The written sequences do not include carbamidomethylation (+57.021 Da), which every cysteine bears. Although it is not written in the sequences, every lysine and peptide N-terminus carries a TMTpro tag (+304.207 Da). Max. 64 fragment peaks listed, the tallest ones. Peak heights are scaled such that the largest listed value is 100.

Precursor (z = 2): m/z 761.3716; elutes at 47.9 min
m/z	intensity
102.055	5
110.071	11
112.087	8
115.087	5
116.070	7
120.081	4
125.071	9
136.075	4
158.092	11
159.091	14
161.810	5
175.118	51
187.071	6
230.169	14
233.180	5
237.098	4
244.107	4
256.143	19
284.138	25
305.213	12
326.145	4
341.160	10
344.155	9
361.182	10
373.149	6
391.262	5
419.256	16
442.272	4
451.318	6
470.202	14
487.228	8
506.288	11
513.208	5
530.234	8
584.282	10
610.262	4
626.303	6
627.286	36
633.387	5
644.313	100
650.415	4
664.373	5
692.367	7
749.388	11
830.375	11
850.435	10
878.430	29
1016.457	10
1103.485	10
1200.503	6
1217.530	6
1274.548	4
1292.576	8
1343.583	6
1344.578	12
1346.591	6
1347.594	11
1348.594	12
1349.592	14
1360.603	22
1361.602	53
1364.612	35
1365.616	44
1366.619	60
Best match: NSWGEPWGER (99%)
PTMs: only the fixed ones; Molecular formula: C62[13C]7H97N17[15N]2O20; Monoisotopic mass: 1520.7333 Da; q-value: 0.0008; Protein: Cathepsin Z (CTSZ, Q9UBR2); Residues: 261-270; Neutral mass: 1520.729 Da; Stretches of unproven order: P6-W7, G8-E9
Assignments: 644.31: y5+, 175.12: y1+, 627.29: y5-NH3+, 878.43: b5+, 284.14: internal PW, 256.14: internal PW-CO, 419.26: b1+, 159.09: imm W, 470.20: internal WGEP, 305.21: cleaved tag, 749.39: b4+, 158.09: y1-NH3+, 506.29: b2+, 830.38: y7+, 850.44: a5+, 341.16: internal PWG, 1103.49: y9+, 1016.46: y8+, 361.18: y3+, 344.16: y3-NH3+, 112.09: imm R-NH3, 530.23: y4-NH3+, 692.37: b3+, 373.15: internal WGE, 187.07: internal GE, 626.30: y5-H2O+, 102.06: imm E, 664.37: a3+, 391.26: a1+, 244.11: internal WG

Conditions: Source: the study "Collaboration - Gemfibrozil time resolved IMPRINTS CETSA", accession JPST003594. Sample: Homo sapiens. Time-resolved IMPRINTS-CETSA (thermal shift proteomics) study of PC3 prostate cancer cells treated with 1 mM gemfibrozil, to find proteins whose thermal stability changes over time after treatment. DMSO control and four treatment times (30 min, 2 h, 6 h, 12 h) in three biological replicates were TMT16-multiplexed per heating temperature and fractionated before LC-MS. Sample details: strain: PC3; fraction: 7. The proteins were cleaved with trypsin. Recorded with HCD fragmentation (instrument: Q Exactive).